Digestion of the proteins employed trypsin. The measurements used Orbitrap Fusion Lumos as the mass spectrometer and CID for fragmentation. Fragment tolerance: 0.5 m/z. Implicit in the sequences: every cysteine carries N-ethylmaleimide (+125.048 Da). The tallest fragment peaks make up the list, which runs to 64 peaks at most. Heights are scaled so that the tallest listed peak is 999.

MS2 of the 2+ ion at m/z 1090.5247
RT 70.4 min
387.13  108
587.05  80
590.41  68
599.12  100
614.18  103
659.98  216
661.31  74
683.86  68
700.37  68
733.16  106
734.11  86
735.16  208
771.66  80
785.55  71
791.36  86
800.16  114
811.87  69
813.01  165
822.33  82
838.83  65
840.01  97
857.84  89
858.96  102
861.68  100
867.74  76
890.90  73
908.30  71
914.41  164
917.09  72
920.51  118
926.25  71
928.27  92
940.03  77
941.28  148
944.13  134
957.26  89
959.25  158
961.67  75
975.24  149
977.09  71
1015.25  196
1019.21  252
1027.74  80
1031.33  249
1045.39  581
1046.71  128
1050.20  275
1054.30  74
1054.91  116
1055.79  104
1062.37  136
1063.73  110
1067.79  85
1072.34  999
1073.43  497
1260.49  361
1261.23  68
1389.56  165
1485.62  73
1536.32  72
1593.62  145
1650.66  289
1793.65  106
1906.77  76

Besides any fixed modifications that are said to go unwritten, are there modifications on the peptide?
No, none to report.

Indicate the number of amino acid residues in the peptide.
A total of 21 residues.

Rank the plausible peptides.
SSNQLGGFEGGMTNGEQVIVR [0.98]

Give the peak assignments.
387.13 y3, 614.18 y5, 914.41 y8, 1260.49 y12, 1389.56 y13, 1593.62 y15, 1650.66 y16, 587.05 b6, 791.36 b8, 1793.65 b18, 1906.77 b19, 959.25 b10-H2O

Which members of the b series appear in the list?
b6, b8, b18 and b19.

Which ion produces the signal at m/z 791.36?
The peak at m/z 791.36 belongs to b8, i.e. the first 8 residues (SSNQLGGF), charge 1+.

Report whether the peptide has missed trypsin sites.
Zero.